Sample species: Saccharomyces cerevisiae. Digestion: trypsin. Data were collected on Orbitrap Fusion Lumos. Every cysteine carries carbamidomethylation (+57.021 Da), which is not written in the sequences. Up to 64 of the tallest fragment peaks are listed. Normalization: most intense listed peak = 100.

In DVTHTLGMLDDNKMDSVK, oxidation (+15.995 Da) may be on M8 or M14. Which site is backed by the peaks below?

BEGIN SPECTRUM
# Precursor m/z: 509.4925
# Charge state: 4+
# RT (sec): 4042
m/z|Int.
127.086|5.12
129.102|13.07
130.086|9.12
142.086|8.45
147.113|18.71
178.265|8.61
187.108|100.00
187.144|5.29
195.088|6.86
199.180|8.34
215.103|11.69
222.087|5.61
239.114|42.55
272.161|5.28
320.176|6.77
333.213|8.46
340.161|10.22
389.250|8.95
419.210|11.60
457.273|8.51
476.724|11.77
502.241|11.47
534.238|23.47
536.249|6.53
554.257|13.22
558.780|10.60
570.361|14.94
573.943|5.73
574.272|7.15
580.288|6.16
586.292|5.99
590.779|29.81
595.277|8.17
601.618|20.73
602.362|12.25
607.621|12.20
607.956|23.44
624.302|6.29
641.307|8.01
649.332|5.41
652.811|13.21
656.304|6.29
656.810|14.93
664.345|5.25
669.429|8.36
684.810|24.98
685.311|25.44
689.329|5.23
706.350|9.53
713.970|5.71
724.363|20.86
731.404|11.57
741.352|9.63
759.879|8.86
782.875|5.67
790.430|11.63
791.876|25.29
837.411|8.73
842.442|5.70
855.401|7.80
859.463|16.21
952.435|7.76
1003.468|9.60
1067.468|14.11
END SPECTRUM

Localized to M14: DVTHTLGMLDDNKM(ox)DSVK. y9++ at 534.238, y10++ at 590.779 and y9 at 1067.468 can be matched with the modification on M14, but not with it on M8.

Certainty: very strong
Peak assignments: y1-H2O (129.102), y1-NH3 (130.086), y1 (147.113), a2 (187.108), b2 (215.103), int TH (239.114), int TLG (272.161), y3 (333.213), int THT (340.161), y7++ (419.210), y8++ (476.724), y9-CH4SO++ (502.241), y9++ (534.238), b5-H2O (536.249), b5 (554.257), y10-CH4SO++ (558.780), y15+++ (573.943), y15+++ iso1 (574.272), y10++ (590.779), y5 (595.277), y16+++ (607.621), y16+++ iso1 (607.956), y11-CH4SO++ (624.302), b6-H2O (649.332), y12-CH4SO++ (652.811), y11++ (656.304), y12++ (684.810), y12++ iso1 (685.311), b7-H2O (706.350), b7 (724.363), y13++ (741.352), y14-CH4SO++ (759.879), y14-H2O++ (782.875), y14++ (791.876), y7 (837.411), b8 (855.401), y8 (952.435), y9-CH4SO (1003.468), y9 (1067.468)
Another precursor seems to contribute: KISQLVQENVTLR (3+), giving y3 (389.250), b4 (457.273), b5 (570.361), y5 (602.362), b6 (669.429), y6 (731.404), y7 (859.463)